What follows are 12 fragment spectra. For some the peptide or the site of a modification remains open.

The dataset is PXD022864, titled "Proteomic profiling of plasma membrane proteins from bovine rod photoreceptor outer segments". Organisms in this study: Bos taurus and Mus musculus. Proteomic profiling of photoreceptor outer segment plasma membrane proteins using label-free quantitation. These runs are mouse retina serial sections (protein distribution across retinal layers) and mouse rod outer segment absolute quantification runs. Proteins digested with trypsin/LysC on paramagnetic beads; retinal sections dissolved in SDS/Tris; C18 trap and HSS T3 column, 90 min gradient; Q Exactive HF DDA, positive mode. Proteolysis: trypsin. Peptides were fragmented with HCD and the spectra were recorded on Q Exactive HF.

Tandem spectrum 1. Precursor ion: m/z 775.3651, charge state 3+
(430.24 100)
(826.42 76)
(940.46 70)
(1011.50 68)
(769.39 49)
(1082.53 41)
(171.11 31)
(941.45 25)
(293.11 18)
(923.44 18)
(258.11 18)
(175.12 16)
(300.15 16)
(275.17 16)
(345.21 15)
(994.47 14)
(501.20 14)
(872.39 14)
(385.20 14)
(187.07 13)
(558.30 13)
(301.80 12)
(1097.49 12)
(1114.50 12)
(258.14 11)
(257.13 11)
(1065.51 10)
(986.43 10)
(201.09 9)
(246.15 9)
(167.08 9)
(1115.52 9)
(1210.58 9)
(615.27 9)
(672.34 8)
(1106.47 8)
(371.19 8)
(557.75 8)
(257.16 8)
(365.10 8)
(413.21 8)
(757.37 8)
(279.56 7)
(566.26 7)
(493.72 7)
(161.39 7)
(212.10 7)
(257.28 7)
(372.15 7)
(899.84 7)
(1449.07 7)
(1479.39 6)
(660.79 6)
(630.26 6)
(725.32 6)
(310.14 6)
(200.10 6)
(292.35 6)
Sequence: IGEAEDKENQQAANGPNQPSAR (prob. 0.99)
Annotated peaks:
| m/z | ion |
|---|---|
| 171.11 | b2 |
| 175.12 | y1 |
| 187.07 | internal GE |
| 200.10 | internal QA |
| 201.09 | internal EA |
| 212.10 | internal PN |
| 246.15 | y2 |
| 257.13 | internal QQ |
| 258.11 | internal GEA |
| 258.14 | internal KE |
| 300.15 | b3 |
| 371.19 | b4 |
| 372.15 | internal ENQ |
| 385.20 | y7 2+ |
| 413.21 | y4-NH3 |
| 430.24 | y4 |
| 493.72 | b9 2+ |
| 557.75 | b10 2+ |
| 558.30 | y5 |
| 615.27 | b6 |
| 672.34 | y6 |
| 769.39 | y7 |
| 826.42 | y8 |
| 872.39 | b8 |
| 923.44 | y9-NH3 |
| 940.46 | y9 |
| 986.43 | b9 |
| 994.47 | y10-NH3 |
| 1011.50 | y10 |
| 1065.51 | y11-NH3 |
| 1082.53 | y11 |
| 1097.49 | b10-NH3 |
| 1114.50 | b10 |
| 1210.58 | y12 |

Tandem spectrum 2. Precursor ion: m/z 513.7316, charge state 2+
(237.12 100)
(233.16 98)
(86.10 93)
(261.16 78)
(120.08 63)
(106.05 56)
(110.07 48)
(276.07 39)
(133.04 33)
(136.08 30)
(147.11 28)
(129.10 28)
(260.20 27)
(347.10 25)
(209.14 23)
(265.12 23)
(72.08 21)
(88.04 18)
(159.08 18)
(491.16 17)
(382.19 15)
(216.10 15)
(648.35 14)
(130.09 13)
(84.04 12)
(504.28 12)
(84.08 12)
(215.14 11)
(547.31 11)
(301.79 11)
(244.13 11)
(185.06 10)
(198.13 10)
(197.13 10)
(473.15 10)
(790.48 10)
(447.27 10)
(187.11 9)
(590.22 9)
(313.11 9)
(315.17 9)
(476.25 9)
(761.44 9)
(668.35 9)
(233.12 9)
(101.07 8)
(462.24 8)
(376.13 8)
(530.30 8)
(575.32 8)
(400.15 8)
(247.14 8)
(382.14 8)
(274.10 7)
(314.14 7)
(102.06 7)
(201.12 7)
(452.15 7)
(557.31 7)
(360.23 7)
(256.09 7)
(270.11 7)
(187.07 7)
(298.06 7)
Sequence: LFVSGAC(+57.02)DAS (prob. 0.99)
Annotated peaks:
| m/z | ion |
|---|---|
| 72.08 | imm V |
| 86.10 | imm L/I |
| 88.04 | y1-H2O |
| 106.05 | y1 |
| 120.08 | imm F |
| 133.04 | imm C(cam) |
| 159.08 | y2-H2O |
| 216.10 | internal SGA |
| 233.16 | a2 |
| 244.13 | internal VSG |
| 261.16 | b2 |
| 274.10 | y3-H2O |
| 315.17 | internal VSGA |
| 347.10 | internal AC(+57.02)D |
| 360.23 | b3 |
| 376.13 | internal SGAC(+57.02) |
| 447.27 | b4 |
| 452.15 | y4 |
| 504.28 | b5 |
| 557.31 | b6-H2O |
| 575.32 | b6 |

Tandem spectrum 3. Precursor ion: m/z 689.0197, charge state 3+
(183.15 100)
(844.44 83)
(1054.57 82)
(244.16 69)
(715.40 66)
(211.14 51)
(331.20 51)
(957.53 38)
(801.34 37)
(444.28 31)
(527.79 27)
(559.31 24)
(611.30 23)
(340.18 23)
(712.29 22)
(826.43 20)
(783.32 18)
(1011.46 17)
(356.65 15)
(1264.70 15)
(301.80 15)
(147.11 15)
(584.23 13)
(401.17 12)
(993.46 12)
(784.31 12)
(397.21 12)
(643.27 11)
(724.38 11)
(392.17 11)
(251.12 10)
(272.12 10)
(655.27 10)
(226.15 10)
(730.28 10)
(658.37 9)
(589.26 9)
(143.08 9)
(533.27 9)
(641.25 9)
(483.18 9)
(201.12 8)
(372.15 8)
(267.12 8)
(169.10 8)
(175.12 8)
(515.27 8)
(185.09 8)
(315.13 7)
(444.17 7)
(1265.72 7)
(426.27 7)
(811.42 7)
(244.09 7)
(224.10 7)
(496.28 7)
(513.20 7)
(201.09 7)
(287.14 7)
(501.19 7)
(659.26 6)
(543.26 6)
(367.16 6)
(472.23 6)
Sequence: AAEN(+0.98)GAQSAPLPLEGVDISPK (prob. 0.95)
Source protein: Peptidyl-prolyl cis-trans isomerase FKBP4 (Fkbp4, P30416)
Annotated peaks:
| m/z | ion |
|---|---|
| 143.08 | b2 |
| 147.11 | y1 |
| 169.10 | internal AP |
| 183.15 | internal PL-CO |
| 185.09 | internal SP |
| 201.09 | internal AE |
| 201.12 | internal IS |
| 211.14 | internal PL |
| 226.15 | y2-H2O |
| 244.09 | internal N(+0.98)GA |
| 244.16 | y2 |
| 272.12 | b3 |
| 287.14 | internal AQS |
| 331.20 | y3 |
| 340.18 | internal PLE |
| 372.15 | internal N(+0.98)GAQ |
| 397.21 | internal PLEG |
| 401.17 | internal EGVD |
| 426.27 | y4-H2O |
| 444.17 | b5 |
| 444.28 | y4 |
| 496.28 | internal PLEGV |
| 527.79 | y10 2+ |
| 559.31 | y5 |
| 611.30 | internal PLEGVD |
| 643.27 | b7 |
| 658.37 | y6 |
| 712.29 | b8-H2O |
| 715.40 | y7 |
| 783.32 | b9-H2O |
| 784.31 | b9-NH3 |
| 801.34 | b9 |
| 826.43 | y8-H2O |
| 844.44 | y8 |
| 957.53 | y9 |
| 993.46 | b11-H2O |
| 1011.46 | b11 |
| 1054.57 | y10 |

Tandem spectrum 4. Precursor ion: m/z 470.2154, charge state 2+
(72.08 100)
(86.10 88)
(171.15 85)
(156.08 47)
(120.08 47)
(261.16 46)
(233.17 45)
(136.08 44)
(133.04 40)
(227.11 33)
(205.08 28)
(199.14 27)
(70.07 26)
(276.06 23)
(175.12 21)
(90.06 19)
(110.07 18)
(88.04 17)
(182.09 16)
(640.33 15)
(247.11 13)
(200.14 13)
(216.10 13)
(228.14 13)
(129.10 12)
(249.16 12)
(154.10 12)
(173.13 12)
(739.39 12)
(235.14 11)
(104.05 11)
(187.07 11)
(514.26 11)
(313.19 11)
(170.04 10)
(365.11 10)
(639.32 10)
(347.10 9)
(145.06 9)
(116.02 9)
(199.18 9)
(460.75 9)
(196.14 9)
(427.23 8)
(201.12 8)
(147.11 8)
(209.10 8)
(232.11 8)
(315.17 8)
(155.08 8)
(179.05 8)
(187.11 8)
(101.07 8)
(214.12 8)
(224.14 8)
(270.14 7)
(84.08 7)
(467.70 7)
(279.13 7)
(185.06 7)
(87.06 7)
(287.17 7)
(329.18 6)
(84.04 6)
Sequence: LFVSGAC(+57.02)DA (prob. 0.45)
Annotated peaks:
| m/z | ion |
|---|---|
| 72.08 | imm V |
| 86.10 | imm L/I |
| 88.04 | imm D |
| 90.06 | y1 |
| 120.08 | imm F |
| 133.04 | imm C(cam) |
| 187.07 | y2-H2O |
| 205.08 | y2 |
| 216.10 | internal SGA |
| 233.17 | a2 |
| 261.16 | b2 |
| 315.17 | internal VSGA |
| 347.10 | y3-H2O |
| 365.11 | y3 |

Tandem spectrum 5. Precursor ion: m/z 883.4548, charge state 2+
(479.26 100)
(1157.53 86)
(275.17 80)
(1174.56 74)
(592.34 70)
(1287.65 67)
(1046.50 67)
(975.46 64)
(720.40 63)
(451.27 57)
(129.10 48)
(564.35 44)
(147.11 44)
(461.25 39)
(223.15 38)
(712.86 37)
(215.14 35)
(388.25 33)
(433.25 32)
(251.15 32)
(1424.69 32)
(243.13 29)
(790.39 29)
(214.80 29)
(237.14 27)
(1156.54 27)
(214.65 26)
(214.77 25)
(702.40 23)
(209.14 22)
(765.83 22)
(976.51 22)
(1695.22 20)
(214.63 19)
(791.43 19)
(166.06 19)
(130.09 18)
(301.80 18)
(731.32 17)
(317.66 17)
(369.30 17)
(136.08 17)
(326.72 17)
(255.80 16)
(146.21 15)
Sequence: EIVHLQAGQCGNQIGAK (prob. 0.50) / EIVHIQAGQCGNQIGAK (prob. 0.50)
The I/L forms fit the peaks equally well.
Annotated peaks for the first candidate:
| m/z | ion |
|---|---|
| 129.10 | y1-H2O |
| 130.09 | y1-NH3 |
| 147.11 | y1 |
| 209.14 | internal VH-CO |
| 215.14 | a2 |
| 223.15 | internal HL-CO |
| 237.14 | internal VH |
| 243.13 | b2 |
| 251.15 | internal HL |
| 275.17 | y3 |
| 388.25 | y4 |
| 451.27 | a4 |
| 461.25 | b4-H2O |
| 479.26 | b4 |
| 564.35 | a5 |
| 592.34 | b5 |
| 702.40 | b6-H2O |
| 712.86 | y14 2+ |
| 720.40 | b6 |
| 790.39 | y8 |
| 975.46 | y10 |
| 976.51 | b9 |
| 1046.50 | y11 |
| 1157.53 | y12-NH3 |
| 1174.56 | y12 |
| 1287.65 | y13 |
| 1424.69 | y14 |

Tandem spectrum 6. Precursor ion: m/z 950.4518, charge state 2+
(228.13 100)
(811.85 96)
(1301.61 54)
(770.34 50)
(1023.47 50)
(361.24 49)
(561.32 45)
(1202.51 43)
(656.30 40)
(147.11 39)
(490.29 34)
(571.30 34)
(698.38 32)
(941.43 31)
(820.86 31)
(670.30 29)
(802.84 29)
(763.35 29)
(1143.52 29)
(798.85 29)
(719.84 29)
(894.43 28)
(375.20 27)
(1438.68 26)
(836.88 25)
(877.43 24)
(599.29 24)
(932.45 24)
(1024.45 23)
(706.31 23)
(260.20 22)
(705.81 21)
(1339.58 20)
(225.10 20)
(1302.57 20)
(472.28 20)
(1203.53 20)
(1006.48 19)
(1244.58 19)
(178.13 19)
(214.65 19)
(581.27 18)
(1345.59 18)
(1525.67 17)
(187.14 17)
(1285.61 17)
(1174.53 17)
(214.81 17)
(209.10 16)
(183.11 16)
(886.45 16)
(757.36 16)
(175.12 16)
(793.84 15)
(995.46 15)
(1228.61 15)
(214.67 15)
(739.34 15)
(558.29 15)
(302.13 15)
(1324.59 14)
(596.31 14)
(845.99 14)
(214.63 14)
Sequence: no reliable match

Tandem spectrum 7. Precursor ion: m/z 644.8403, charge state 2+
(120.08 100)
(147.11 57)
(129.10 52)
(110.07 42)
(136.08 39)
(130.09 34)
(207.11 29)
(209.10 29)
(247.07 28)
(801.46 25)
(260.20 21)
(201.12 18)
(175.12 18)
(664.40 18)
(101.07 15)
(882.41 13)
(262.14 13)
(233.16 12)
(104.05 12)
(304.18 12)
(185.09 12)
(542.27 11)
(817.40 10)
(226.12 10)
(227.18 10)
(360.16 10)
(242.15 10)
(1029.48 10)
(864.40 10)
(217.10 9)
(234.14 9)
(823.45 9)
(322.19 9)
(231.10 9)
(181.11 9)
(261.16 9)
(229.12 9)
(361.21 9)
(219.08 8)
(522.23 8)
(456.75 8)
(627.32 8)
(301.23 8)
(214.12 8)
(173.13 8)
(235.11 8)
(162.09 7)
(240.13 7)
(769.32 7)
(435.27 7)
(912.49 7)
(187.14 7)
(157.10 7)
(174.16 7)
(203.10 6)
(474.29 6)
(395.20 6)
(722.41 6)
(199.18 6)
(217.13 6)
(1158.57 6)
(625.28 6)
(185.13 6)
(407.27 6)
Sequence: MDLQHGSLFLK (prob. 0.99)
Source protein: L-lactate dehydrogenase A chain (Ldha, P06151)
Annotated peaks:
| m/z | ion |
|---|---|
| 101.07 | imm Q |
| 104.05 | imm M |
| 110.07 | imm H |
| 120.08 | imm F |
| 129.10 | y1-H2O |
| 130.09 | y1-NH3 |
| 147.11 | y1 |
| 173.13 | internal SL-CO |
| 201.12 | internal SL |
| 219.08 | a2 |
| 229.12 | internal DL |
| 233.16 | internal LF-CO |
| 242.15 | internal LQ |
| 247.07 | b2 |
| 260.20 | y2 |
| 261.16 | internal LF |
| 360.16 | b3 |
| 395.20 | internal HGSL |
| 407.27 | y3 |
| 456.75 | y8-NH3 2+ |
| 625.28 | b5 |
| 664.40 | y6 |
| 769.32 | b7 |
| 801.46 | y7 |
| 864.40 | b8-H2O |
| 882.41 | b8 |
| 912.49 | y8-NH3 |
| 1029.48 | b9 |

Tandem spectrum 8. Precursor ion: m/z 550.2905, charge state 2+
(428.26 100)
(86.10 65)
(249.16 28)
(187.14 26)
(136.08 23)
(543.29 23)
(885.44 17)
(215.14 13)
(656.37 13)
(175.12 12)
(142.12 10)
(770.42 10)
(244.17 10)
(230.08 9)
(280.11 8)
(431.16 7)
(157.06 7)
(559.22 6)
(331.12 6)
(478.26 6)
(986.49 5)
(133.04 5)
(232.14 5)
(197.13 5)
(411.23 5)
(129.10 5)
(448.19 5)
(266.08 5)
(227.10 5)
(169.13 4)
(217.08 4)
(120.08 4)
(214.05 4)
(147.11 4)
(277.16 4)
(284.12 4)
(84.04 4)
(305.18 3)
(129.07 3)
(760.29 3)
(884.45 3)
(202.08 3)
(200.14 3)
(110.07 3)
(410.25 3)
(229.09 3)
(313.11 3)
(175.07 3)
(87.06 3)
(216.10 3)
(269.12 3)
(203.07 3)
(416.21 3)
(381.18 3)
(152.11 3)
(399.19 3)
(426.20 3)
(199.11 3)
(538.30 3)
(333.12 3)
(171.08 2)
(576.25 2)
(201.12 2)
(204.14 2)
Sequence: ITN(+0.98)NIDPVGR (prob. 0.98)
Annotated peaks:
| m/z | ion |
|---|---|
| 86.10 | imm L/I |
| 87.06 | imm N |
| 175.12 | y1 |
| 187.14 | a2 |
| 197.13 | b2-H2O |
| 202.08 | internal N(+0.98)N-CO |
| 215.14 | b2 |
| 217.08 | internal TN(+0.98) |
| 230.08 | internal N(+0.98)N |
| 232.14 | y2 |
| 313.11 | internal TN(+0.98)N-H2O |
| 331.12 | internal TN(+0.98)N |
| 410.25 | y4-H2O |
| 411.23 | y4-NH3 |
| 426.20 | b4-H2O |
| 428.26 | y4 |
| 543.29 | y5 |
| 656.37 | y6 |
| 770.42 | y7 |
| 885.44 | y8 |
| 986.49 | y9 |

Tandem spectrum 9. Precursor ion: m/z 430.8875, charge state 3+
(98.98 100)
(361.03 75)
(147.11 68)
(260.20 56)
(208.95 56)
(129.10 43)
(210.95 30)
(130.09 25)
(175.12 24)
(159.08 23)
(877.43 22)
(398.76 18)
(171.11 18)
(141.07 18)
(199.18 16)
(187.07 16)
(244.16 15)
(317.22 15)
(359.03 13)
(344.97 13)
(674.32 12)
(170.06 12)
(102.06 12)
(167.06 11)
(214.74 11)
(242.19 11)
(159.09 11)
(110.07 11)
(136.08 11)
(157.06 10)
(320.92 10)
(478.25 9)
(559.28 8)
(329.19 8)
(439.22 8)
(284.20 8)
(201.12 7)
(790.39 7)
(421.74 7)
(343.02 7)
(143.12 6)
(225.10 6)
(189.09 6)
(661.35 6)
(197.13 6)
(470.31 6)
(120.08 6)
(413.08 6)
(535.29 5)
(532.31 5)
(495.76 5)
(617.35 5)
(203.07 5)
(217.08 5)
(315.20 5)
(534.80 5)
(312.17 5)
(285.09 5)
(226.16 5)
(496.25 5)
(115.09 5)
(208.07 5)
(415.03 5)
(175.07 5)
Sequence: GEILSEEEQKK selected as M+1 (prob. 0.90)
Source protein: Choline/ethanolamine kinase (Chkb, O55229)
Annotated peaks:
| m/z | ion |
|---|---|
| 102.06 | imm E |
| 129.10 | y1-H2O |
| 130.09 | y1-NH3 |
| 147.11 | y1 |
| 159.08 | a2 |
| 187.07 | b2 |
| 439.22 | y7 2+ |
| 495.76 | y8 2+ |
| 532.31 | y4 |
| 661.35 | y5 |
| 790.39 | y6 |
| 877.43 | y7 |

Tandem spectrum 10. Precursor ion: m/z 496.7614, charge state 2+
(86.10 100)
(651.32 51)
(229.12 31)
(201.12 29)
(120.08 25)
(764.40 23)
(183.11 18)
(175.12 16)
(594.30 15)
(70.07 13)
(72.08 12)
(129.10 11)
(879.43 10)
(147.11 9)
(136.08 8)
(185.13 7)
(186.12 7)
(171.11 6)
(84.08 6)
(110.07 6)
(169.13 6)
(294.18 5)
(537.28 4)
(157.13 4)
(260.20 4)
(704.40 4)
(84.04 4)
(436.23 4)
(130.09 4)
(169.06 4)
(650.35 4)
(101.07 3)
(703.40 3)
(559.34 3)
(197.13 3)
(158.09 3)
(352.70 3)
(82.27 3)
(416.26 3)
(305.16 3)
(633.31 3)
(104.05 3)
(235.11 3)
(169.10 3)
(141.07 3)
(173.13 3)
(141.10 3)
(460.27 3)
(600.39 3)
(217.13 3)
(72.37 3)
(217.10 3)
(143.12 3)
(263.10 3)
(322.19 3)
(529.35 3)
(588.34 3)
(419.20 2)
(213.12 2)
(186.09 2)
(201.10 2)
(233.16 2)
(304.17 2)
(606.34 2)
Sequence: LDLGGTNFR (prob. 0.99)
Annotated peaks:
| m/z | ion |
|---|---|
| 86.10 | imm L/I |
| 120.08 | imm F |
| 143.12 | internal LG-CO |
| 158.09 | y1-NH3 |
| 171.11 | internal LG |
| 175.12 | y1 |
| 201.12 | a2 |
| 229.12 | b2 |
| 304.17 | y2-H2O |
| 305.16 | y2-NH3 |
| 322.19 | y2 |
| 419.20 | y3-NH3 |
| 436.23 | y3 |
| 537.28 | y4 |
| 594.30 | y5 |
| 633.31 | y6-H2O |
| 651.32 | y6 |
| 764.40 | y7 |
| 879.43 | y8 |

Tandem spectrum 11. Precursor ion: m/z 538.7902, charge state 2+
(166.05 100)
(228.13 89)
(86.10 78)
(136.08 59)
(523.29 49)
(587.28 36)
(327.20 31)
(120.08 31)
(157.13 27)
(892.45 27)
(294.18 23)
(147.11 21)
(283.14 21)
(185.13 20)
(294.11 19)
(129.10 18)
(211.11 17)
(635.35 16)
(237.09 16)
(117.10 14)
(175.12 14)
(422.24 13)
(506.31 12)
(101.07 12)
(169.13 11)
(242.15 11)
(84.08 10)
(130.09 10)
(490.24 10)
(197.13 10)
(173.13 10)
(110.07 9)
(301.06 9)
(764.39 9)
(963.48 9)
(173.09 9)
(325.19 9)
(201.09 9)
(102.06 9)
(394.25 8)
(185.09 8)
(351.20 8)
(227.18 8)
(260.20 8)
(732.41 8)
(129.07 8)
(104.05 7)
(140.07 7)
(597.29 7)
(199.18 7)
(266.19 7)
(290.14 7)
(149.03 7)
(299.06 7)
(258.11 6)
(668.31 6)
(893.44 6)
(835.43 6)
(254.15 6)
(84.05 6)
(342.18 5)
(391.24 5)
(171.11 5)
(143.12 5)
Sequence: LAGAEELFAR (prob. 0.95)
Annotated peaks:
| m/z | ion |
|---|---|
| 84.05 | imm E-H2O |
| 86.10 | imm L/I |
| 102.06 | imm E |
| 120.08 | imm F |
| 157.13 | a2 |
| 175.12 | y1 |
| 185.13 | b2 |
| 242.15 | b3 |
| 258.11 | internal GAE |
| 506.31 | y4 |
| 635.35 | y5 |
| 764.39 | y6 |
| 835.43 | y7 |
| 892.45 | y8 |
| 963.48 | y9 |

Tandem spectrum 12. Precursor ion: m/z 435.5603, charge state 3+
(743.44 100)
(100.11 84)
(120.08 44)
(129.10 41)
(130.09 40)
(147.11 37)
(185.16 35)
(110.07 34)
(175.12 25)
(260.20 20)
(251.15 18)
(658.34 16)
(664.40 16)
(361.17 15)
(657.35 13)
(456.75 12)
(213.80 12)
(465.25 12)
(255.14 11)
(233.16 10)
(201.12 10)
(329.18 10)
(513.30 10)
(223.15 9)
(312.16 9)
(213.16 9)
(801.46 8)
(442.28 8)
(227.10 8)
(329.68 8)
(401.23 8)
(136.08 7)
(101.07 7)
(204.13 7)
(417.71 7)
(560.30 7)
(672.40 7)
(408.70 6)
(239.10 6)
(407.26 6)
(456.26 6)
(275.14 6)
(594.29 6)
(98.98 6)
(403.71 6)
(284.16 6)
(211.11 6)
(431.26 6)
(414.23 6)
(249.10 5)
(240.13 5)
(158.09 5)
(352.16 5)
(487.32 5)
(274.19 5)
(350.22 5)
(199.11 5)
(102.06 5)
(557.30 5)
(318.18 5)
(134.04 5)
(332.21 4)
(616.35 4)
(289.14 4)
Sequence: M(+15.99)DLQHGSLFLK (prob. 0.99)
Source protein: L-lactate dehydrogenase A chain (Ldha, P06151)
Annotated peaks:
| m/z | ion |
|---|---|
| 101.07 | imm Q |
| 110.07 | imm H |
| 120.08 | imm F |
| 129.10 | y1-H2O |
| 130.09 | y1-NH3 |
| 147.11 | y1 |
| 204.13 | y3 2+ |
| 260.20 | y2 |
| 312.16 | b3-CH4SO |
| 401.23 | y7 2+ |
| 407.26 | y3 |
| 414.23 | precursor-CH4SO 3+ |
| 456.26 | y8-H2O 2+ |
| 456.75 | y8-NH3 2+ |
| 513.30 | y9-NH3 2+ |
| 664.40 | y6 |
| 801.46 | y7 |